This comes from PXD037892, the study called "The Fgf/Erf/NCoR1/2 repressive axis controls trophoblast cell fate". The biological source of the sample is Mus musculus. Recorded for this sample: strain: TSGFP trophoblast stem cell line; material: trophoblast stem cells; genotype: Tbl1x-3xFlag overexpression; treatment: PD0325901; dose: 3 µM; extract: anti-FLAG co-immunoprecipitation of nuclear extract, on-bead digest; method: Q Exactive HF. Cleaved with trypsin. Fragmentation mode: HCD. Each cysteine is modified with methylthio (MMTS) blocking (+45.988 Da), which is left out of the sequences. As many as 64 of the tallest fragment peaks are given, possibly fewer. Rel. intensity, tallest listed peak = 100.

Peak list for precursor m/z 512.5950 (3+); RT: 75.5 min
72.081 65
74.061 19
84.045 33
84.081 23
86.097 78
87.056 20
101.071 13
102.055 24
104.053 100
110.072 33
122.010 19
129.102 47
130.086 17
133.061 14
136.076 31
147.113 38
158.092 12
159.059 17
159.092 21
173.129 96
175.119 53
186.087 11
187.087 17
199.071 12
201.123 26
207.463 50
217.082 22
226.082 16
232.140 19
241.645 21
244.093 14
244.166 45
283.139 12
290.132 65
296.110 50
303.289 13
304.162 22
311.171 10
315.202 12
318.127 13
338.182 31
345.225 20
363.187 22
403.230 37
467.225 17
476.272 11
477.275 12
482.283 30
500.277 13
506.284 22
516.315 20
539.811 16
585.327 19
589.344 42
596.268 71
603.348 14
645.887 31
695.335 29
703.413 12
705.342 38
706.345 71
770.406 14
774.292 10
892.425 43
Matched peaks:
- y1 +R, 175.12
- y2 +Y, 338.18
- y3 +E, 467.23
- y4 +E, 596.27
- y5 +V, 695.34
- b5, 585.33
- b7 +AN, 770.41
- y1-17, 158.09
- Imm-V, 72.08
- Imm-E-18, 84.05
- Imm-K-17, 84.08
- Imm-N, 87.06
- Imm-E, 102.06
- Imm-Y, 136.08
Shortlist:
#1 KVEEVANAVEEYR (confidence 99%)
Elemental formula: C66H106N18O24
Theoretical neutral mass: 1534.7627 Da
Mass error: +0.3 ppm
Bonds covered: 7 of 12
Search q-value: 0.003
Taxon: Mus musculus
Order not shown by the fragments: K1-V5, A6-N7